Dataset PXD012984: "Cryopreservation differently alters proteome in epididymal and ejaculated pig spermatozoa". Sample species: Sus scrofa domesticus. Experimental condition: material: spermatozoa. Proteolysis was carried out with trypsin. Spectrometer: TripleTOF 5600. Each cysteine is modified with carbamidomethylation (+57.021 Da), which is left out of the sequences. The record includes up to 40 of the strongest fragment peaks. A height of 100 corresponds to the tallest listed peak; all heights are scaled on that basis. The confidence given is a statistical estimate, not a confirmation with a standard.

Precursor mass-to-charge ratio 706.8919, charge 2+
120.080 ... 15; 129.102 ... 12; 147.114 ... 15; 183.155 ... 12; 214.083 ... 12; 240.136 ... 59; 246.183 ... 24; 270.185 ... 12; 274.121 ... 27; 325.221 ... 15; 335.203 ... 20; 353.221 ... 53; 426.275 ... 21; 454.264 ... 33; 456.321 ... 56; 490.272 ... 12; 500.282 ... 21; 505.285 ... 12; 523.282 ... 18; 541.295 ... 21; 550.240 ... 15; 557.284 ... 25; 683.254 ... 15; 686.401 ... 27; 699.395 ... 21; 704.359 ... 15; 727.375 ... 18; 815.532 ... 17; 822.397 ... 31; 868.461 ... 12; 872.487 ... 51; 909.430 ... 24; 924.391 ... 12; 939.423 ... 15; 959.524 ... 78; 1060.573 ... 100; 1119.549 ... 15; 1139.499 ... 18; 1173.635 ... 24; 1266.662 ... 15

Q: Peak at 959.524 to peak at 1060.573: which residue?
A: Here the gap is 101.049, a match for threonine (T) with its residue mass of 101.048.

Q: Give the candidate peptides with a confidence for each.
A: [-17.0265]-QKITSWTEPIVK (confidence 99%)

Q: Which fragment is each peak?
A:
1060.573 y9
959.524 y8
240.136 b2
456.321 y4
353.221 b3
872.487 y7
454.264 b4
686.401 y6
274.121 SW internal
1173.635 y10
246.183 y2
426.275 a4
541.295 b5
335.203 b3-H2O
523.282 b5-H2O
727.375 b6
147.114 y1
325.221 a3
1266.662 b11
129.102 y1-H2O

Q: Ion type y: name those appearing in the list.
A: y1, y2, y4, y6, y7, y8, y9 and y10.

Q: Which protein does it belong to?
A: Phosphatidylethanolamine binding protein 4 (PEBP4, A0A4X1VEI0), residues 157 to 168 (shared; other genes: 1).

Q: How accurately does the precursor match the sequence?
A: Compared with the calculated m/z (706.8928), the error amounts to -1.3 ppm.

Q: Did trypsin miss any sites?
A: Missed after K2; count 1.